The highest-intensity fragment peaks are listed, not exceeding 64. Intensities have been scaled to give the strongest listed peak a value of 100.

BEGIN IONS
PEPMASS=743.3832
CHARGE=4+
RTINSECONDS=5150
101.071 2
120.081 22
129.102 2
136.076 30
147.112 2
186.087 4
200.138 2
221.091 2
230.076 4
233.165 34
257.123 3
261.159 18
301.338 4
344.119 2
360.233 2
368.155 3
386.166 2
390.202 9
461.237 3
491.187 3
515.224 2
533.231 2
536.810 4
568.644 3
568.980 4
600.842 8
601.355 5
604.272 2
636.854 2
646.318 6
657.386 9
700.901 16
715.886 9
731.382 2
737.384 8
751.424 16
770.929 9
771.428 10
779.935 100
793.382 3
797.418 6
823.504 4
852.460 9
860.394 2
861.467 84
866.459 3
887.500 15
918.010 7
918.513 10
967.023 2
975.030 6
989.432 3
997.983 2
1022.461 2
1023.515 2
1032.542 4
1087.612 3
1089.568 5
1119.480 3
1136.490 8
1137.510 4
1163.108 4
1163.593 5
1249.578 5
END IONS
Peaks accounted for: imm. Q (101.071); imm. F (120.081); y1-H2O (129.102); imm. Y (136.076); y1 (147.112); int. GQ (186.087); int. YG (221.091); int. ND (230.076); a2 (233.165); int. AGQ (257.123); b2 (261.159); int. NDN (344.119); y3 (360.233); int. EAGQ (386.166); b3 (390.202); b4 (461.237); int. FNDN (491.187); y10++ (536.810); y11++ (600.842); b6 (646.318); y12++ (657.386); y13++ (700.901); y14++ (751.424); y15-H2O++ (770.929); y15-NH3++ (771.428); y15++ (779.935); b7 (793.382); y16-H2O++ (852.460); y16++ (861.467); y17++ (918.010); y17++ 13C (918.513); y18++ (975.030); b9 (1022.461); y19++ (1032.542); y20++ (1089.568); b10-NH3 (1119.480); b10 (1136.490); y21++ (1163.108); b11 (1249.578)
Possible peptides:
* FIEAGQFNDNLYGTSIQSVRAVAERGK	99%
Modified residues: none
Precursor mass error: +1.4 ppm
Explained intensity: 83%
Bond coverage: 17 of 26
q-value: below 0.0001
Protein match: Disks large homolog 3 (Dlg3, P70175)
Residues: 723-749
Species: Mus musculus
Observed mass: 2969.504 Da

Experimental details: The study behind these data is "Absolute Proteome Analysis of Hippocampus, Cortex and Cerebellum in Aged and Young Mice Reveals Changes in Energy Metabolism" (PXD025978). Material from Mus musculus was analysed. Protease: trypsin. MS2 spectra: HCD, acquired on Q Exactive HF.